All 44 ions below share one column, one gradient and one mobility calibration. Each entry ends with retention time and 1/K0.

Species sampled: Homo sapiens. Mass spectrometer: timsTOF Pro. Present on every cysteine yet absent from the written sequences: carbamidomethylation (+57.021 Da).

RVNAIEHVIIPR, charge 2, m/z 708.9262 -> 1/K0 1.039, RT 24.8 min
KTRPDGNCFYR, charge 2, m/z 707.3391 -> 1/K0 0.961, RT 13.5 min
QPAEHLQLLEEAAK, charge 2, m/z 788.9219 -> 1/K0 1.080, RT 29.8 min
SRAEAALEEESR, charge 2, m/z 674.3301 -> 1/K0 0.946, RT 15.7 min
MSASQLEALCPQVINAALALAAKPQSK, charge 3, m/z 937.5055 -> 1/K0 1.176, RT 53.2 min
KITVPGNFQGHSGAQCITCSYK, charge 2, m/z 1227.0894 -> 1/K0 1.232, RT 26.6 min
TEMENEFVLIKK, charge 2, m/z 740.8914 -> 1/K0 1.029, RT 32.0 min
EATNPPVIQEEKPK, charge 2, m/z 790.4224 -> 1/K0 1.042, RT 18.9 min
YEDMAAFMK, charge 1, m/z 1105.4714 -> 1/K0 1.138, RT 33.4 min
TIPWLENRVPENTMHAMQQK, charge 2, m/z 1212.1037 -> 1/K0 1.277, RT 35.4 min
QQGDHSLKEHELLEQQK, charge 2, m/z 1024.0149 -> 1/K0 1.149, RT 16.3 min
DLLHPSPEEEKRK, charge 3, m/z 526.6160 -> 1/K0 0.784, RT 15.9 min
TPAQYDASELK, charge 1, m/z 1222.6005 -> 1/K0 1.209, RT 21.7 min
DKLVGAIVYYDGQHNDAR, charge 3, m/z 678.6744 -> 1/K0 0.970, RT 29.8 min
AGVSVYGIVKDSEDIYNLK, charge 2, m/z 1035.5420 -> 1/K0 1.329, RT 45.0 min
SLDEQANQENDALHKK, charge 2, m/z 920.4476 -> 1/K0 1.088, RT 15.9 min
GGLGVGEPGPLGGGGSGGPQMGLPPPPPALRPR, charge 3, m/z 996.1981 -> 1/K0 1.015, RT 42.6 min
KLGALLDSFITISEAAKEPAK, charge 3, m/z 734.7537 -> 1/K0 1.003, RT 46.6 min
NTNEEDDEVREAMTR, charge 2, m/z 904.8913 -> 1/K0 1.111, RT 22.6 min
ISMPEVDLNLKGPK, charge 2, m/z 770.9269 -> 1/K0 1.072, RT 36.9 min
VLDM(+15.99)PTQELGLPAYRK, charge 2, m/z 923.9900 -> 1/K0 1.205, RT 45.4 min
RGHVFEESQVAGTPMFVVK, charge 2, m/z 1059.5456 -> 1/K0 1.223, RT 32.9 min
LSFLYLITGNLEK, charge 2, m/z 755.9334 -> 1/K0 1.036, RT 57.1 min
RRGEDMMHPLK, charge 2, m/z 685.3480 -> 1/K0 0.960, RT 14.3 min
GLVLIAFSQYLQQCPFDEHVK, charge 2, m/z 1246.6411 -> 1/K0 1.381, RT 53.9 min
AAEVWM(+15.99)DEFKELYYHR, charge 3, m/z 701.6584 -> 1/K0 0.906, RT 50.3 min
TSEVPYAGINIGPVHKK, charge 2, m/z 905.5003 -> 1/K0 1.197, RT 27.6 min
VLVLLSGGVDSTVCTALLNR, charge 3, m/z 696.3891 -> 1/K0 0.930, RT 58.5 min
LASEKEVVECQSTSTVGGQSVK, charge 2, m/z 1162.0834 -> 1/K0 1.227, RT 22.4 min
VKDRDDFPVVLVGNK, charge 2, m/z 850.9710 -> 1/K0 1.093, RT 29.4 min
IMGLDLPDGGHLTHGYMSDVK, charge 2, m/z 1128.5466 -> 1/K0 1.231, RT 39.0 min
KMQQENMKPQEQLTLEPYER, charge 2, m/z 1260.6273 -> 1/K0 1.293, RT 27.3 min
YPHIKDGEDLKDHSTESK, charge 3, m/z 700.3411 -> 1/K0 0.886, RT 16.1 min
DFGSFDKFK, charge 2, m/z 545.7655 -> 1/K0 0.886, RT 30.9 min
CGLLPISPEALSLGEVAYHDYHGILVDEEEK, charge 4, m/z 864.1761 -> 1/K0 1.074, RT 54.5 min
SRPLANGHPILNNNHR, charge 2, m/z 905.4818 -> 1/K0 1.088, RT 13.3 min
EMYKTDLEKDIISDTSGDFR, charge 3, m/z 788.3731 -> 1/K0 0.941, RT 38.3 min
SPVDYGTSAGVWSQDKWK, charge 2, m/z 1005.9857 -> 1/K0 1.261, RT 33.5 min
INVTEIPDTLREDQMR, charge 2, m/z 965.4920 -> 1/K0 1.174, RT 36.9 min
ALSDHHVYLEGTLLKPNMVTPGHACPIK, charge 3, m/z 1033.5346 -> 1/K0 1.109, RT 33.4 min
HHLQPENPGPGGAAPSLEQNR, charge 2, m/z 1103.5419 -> 1/K0 1.193, RT 20.3 min
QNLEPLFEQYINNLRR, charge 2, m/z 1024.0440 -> 1/K0 1.207, RT 47.8 min
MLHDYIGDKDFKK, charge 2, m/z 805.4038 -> 1/K0 1.080, RT 20.7 min
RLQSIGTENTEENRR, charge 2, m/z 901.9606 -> 1/K0 1.087, RT 13.7 min